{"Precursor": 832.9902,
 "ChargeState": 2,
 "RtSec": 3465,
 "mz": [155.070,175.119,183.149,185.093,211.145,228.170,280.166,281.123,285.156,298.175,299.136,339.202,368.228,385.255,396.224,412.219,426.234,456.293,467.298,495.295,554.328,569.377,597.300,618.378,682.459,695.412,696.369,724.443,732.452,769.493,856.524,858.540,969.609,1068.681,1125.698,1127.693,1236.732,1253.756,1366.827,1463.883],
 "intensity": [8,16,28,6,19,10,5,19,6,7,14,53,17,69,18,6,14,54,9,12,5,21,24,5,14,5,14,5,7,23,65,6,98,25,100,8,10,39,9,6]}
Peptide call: (+43.01)-ASPLQGVLSSLLAPLR
How sure: high, 85%
Alternative assignments: another sequence or form (very low, 15%)
Calculated monoisotopic mass: 1663.9621 Da | Precursor error: +2.2 ppm | Precursor neutral mass: 1663.966 Da | Stretches of unproven order: A1-S2, P14-L15
Marked peaks: 175.119 is y1 | 385.255 is y3 | 456.293 is y4 | 569.377 is y5 | 682.459 is y6 | 769.493 is y7 | 856.524 is y8 | 969.609 is y9 | 1068.681 is y10 | 1125.698 is y11 | 1253.756 is y12 | 1463.883 is y14 | 732.452 is y14++ | 299.136 is b3 | 412.219 is b4 | 597.300 is b6 | 696.369 is b7 | 368.228 is y3-NH3 | 1236.732 is y12-NH3 | 618.378 is y12-H2O++ | 281.123 is b3-H2O | 183.149 is internal PL-CO | 185.093 is internal SP | 211.145 is internal PL | 280.166 is internal SPL-H2O | 285.156 is internal QGV | 298.175 is internal SPL | 339.202 is internal PLQ | 396.224 is internal PLQG | 426.234 is internal SPLQ | 495.295 is internal PLQGV

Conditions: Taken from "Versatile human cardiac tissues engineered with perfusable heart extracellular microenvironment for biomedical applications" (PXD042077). The specimen is from Sus scrofa domesticus. Recorded for this sample: material: decellularized heart extracellular matrix hydrogel. Enzyme used for proteolysis: trypsin. Fragmentation by HCD; spectra measured on Q Exactive HF.